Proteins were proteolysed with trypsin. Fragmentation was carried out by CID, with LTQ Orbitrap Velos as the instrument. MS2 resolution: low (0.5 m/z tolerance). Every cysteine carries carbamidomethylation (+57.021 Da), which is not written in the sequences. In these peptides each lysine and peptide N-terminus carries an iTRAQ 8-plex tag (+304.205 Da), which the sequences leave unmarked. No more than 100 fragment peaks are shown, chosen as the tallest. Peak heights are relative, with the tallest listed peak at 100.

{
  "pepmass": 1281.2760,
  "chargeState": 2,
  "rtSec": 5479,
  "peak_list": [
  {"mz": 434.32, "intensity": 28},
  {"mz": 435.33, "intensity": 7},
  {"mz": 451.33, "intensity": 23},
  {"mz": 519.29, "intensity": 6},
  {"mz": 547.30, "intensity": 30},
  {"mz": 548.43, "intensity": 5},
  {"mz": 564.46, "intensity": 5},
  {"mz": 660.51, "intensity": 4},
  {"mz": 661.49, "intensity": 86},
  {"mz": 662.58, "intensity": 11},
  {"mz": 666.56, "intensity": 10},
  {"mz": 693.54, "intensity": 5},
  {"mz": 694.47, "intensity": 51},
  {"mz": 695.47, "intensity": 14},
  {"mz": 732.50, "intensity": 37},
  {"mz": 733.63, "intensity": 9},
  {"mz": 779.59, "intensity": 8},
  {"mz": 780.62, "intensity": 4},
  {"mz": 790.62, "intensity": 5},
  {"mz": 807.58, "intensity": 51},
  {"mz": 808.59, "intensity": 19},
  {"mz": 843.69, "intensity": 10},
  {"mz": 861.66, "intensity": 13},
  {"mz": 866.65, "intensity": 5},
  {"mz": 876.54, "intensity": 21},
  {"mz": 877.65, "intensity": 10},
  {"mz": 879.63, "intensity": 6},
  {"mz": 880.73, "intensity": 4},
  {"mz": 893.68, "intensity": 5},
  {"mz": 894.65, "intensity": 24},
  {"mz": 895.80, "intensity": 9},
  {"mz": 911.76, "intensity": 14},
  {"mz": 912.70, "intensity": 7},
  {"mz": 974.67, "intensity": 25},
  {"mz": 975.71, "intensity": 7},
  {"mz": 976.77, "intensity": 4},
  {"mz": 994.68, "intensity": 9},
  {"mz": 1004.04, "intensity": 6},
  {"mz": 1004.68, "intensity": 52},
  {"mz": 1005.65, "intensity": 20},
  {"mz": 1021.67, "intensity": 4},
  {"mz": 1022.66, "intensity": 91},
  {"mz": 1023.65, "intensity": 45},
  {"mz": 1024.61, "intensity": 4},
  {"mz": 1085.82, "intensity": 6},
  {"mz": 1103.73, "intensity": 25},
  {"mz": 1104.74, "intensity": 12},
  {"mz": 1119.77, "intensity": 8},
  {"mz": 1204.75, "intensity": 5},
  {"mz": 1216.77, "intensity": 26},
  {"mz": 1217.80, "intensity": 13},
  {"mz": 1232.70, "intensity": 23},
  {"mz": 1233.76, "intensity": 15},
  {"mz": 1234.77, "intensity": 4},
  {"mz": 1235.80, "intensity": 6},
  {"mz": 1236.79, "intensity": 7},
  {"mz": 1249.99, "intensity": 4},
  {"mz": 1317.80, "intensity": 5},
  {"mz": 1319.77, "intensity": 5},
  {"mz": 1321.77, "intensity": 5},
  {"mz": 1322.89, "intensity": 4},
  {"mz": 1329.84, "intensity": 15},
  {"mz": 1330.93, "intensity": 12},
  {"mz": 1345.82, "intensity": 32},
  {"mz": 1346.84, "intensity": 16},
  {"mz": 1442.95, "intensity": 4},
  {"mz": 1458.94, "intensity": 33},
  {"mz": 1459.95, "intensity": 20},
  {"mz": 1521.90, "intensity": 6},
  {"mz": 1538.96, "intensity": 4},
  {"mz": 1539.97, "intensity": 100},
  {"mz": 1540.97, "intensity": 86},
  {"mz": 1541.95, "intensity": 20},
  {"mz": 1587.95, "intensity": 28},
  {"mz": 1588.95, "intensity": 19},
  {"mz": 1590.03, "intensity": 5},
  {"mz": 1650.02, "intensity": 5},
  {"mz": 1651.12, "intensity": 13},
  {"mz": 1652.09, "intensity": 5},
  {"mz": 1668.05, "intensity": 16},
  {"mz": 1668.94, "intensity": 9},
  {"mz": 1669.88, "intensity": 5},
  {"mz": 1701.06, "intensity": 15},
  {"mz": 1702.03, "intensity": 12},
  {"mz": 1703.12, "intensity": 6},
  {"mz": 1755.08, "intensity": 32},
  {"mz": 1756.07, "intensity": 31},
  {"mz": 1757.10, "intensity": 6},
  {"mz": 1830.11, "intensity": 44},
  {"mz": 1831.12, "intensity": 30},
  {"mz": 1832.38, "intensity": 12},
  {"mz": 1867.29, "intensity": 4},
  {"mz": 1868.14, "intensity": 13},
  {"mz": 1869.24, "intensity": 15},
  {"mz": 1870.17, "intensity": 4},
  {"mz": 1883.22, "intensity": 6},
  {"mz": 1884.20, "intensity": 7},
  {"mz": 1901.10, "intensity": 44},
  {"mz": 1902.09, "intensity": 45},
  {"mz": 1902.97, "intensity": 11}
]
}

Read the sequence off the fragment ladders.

The precursor's neutral mass is 2560.537 Da, given m/z 1281.2760 and charge 2+.

y series, read from the C-terminus, beginning at water plus a proton (19.018):
y1 451.33: +432.31 = K(+304.21)
y2 564.46: +113.13 = L/I
y3 661.49: +97.03 = P
y4 732.50: +71.01 = A
y5 861.66: +129.16 = E
y6 974.67: +113.01 = L/I
y7 1103.73: +129.06 = E
y8 1216.77: +113.04 = L/I
y9 1329.84: +113.07 = L/I
y10 1442.95: +113.11 = L/I
y11 1539.97: +97.02 = P
y12 1668.05: +128.08 = Q
y13 1755.08: +87.03 = S
y14 1868.14: +113.06 = L/I
From the last y ion to the whole peptide (MH+): 693.40 = an open gap

Starting from a proton (1.007), the b series reads from the N-terminus:
b1 434.32: +433.31 = E with the terminal +304.21
b2 547.30: +112.98 = L/I
b3 694.47: +147.17 = F
b4 807.58: +113.11 = L/I
b5 894.65: +87.07 = S
b6 1022.66: +128.01 = Q
b7 1119.77: +97.11 = P
b8 1232.70: +112.93 = L/I
b9 1345.82: +113.12 = L/I
b10 1458.94: +113.12 = L/I
b11 1587.95: +129.01 = E
b12 1701.06: +113.11 = L/I
b13 1830.11: +129.05 = E
b14 1901.10: +70.99 = A
Between the last b ion and the whole peptide (MH+ - H2O): 642.43 = an open gap

Assigned peptide EIFLSQPILLELEAPLK, theoretical mass 2560.534 Da. The steps do not tell L from I, so the letters chosen there are not shown by the ladders.

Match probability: 0.99
Fragment annotation: 451.33 y1, 564.46 y2, 661.49 y3, 732.50 y4, 861.66 y5, 974.67 y6, 1103.73 y7, 1216.77 y8, 1329.84 y9, 1442.95 y10, 1539.97 y11, 1668.05 y12, 1755.08 y13, 1868.14 y14, 434.32 b1, 547.30 b2, 694.47 b3, 807.58 b4, 894.65 b5, 1022.66 b6, 1119.77 b7, 1232.70 b8, 1345.82 b9, 1458.94 b10, 1587.95 b11, 1701.06 b12, 1830.11 b13, 1901.10 b14, 1085.82 y7-H2O, 1521.90 y11-H2O, 1650.02 y12-H2O, 1651.12 y12-NH3, 876.54 b5-H2O, 1004.68 b6-H2O, 1883.22 b14-H2O, 519.29 a2, 666.56 a3, 779.59 a4, 866.65 a5, 994.68 a6, 1204.75 a8, 1317.80 a9, 435.33 b1 isotope, 548.43 b2 isotope, 662.58 y3 isotope, 695.47 b3 isotope, 733.63 y4 isotope, 808.59 b4 isotope, 877.65 b5-H2O isotope, 895.80 b5 isotope, 975.71 y6 isotope, 1023.65 b6 isotope, 1104.74 y7 isotope, 1217.80 y8 isotope, 1233.76 b8 isotope, 1330.93 y9 isotope, 1346.84 b9 isotope, 1459.95 b10 isotope, 1540.97 y11 isotope, 1588.95 b11 isotope, 1652.09 y12-NH3 isotope, 1668.94 y12 isotope, 1702.03 b12 isotope, 1756.07 y13 isotope, 1831.12 b13 isotope, 1869.24 y14 isotope, 1902.09 b14 isotope